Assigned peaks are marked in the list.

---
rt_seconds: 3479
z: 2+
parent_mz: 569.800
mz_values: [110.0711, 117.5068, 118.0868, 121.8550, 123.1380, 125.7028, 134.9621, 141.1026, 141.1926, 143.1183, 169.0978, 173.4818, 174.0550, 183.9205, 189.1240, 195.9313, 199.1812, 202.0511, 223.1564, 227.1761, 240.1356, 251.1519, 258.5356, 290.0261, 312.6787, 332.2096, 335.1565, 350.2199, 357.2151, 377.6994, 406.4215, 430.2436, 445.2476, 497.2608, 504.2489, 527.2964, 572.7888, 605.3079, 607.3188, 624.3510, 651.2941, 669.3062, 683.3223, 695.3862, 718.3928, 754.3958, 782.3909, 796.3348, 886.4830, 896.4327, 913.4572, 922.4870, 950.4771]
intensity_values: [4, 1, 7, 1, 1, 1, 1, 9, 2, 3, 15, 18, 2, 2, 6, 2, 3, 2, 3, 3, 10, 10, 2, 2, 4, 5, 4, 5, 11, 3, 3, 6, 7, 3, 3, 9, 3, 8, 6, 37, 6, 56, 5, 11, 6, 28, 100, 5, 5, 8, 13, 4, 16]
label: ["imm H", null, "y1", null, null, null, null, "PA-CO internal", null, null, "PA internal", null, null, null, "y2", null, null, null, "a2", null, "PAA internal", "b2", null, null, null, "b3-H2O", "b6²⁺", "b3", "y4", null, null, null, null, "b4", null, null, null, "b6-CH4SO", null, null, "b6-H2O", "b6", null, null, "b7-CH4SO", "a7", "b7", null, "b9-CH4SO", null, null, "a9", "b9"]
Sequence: HLVM[Oxidation]GDIPAAV (0.99)
PTMs: oxidation on M4; Formula: C50H83N13O15S; Monoisotopic mass: 1137.5852 Da; Matched intensity: 66%; Protein match: Nuclear autoantigenic sperm protein (NASP, P49321); Taxon: Homo sapiens; Observed mass: 1137.585 Da; Stretches of unproven order: H1-L2, G5-D6, P8-A9

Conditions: The sample was obtained from Homo sapiens. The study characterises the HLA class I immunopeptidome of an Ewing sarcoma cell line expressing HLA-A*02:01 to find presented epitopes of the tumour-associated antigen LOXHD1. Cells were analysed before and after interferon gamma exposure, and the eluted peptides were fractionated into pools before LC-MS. Conditions of this sample: run type: fraction series; strain: SK-N-MC expressing HLA-A*02:01; material: cells; health: Ewing sarcoma; treatment: untreated; extract: HLA class I peptides (bb7.2 immunoprecipitation); fraction: 2. The experiment did not involve protease digestion of the sample. Acquisition was done on Orbitrap Fusion.